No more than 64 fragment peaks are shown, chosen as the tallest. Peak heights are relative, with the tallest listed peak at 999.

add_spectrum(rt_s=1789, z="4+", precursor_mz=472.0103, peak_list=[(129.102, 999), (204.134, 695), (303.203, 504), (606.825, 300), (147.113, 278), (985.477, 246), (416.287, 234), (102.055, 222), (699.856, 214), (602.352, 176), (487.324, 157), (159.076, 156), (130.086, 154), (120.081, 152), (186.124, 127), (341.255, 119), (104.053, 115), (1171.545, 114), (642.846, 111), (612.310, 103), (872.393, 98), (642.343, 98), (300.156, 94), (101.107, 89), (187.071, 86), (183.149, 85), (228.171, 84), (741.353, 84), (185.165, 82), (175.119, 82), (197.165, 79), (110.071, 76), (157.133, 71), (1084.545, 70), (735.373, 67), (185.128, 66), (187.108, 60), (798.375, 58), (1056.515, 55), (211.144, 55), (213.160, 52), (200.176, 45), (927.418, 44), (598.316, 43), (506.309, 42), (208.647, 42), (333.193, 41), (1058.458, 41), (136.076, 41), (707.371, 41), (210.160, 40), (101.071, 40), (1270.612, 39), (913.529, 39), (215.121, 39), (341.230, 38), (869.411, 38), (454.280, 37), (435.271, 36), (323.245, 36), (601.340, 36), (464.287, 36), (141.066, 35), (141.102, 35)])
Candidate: KVLMEGVRPSN(+0.98)ADALVGK
Match confidence: 90%
Alternative assignments: none
Molecular formula: C81H141N23O26S | Intensity explained: 75% | From protein: Complement C3 (C3, P01027) | Protein positions: 306-323 | Species: Mus musculus
Explained peaks: 129.10 y1-H2O+; 204.13 y2+; 303.20 y3+; 606.83 b11++; 147.11 y1+; 416.29 y4+; 102.06 immonium E; 699.86 b13++; 602.35 y6+; 487.32 y5+; 159.08 int. EG-CO; 130.09 y1-NH3+; 186.12 y2-H2O+; 341.26 b3+; 104.05 immonium M; 642.85 y13++; 642.34 b12++; 300.16 int. DAL; 101.11 a1+; 187.07 int. EG; 228.17 b2+; 185.17 int. VL-CO; 157.13 int. AL-CO; 735.37 b14++; 185.13 int. AL; 187.11 y2-NH3+; 211.14 b2-NH3+; 213.16 int. VL; 200.18 a2+; 598.32 b11-NH3++; 208.65 y4++; 707.37 y14++; 210.16 b2-H2O+; 913.53 b8+; 323.25 b3-H2O+; 601.34 b5+

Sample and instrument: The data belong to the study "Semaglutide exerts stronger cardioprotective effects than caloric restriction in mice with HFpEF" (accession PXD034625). Source species: Mus musculus. The sample: material: blood plasma. Cleaved with trypsin. Fragmentation by HCD.